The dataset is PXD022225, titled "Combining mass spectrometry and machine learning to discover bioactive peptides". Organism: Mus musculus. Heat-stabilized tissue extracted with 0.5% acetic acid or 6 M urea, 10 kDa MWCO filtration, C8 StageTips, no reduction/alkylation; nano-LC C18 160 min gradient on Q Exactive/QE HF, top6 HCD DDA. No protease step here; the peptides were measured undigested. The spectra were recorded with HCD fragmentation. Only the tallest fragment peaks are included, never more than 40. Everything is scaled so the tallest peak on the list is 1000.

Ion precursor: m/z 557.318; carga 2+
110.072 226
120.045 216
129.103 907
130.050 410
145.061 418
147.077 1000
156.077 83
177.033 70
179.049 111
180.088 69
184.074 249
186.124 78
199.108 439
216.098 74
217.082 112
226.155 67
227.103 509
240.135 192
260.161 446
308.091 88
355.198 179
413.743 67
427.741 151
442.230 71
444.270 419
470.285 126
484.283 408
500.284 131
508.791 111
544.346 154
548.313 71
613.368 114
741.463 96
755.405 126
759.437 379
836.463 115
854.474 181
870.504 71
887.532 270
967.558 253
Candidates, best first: {"PEKSQGKVLQ": "confident"}
Modified residues: none; Chemical formula: C48H84N14O16; Calculated mass: 1112.6190 Da; Intensity explained: 64%; Bonds covered: 8 of 9; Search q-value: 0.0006; Measured neutral mass: 1112.621 Da
Fragment annotation:
mz,ion
130.050,y1-NH3
147.077,y1
186.124,internal GK
199.108,a2
216.098,internal SQ
227.103,b2
260.161,y2
355.198,b3
427.741,b8^2+
442.230,b4
444.270,y8^2+
484.283,b9^2+
508.791,y9^2+
544.346,y5
548.313,precursor-H2O^2+
755.405,b7
759.437,y7
836.463,b8-H2O
854.474,b8
870.504,y8-NH3
887.532,y8
967.558,b9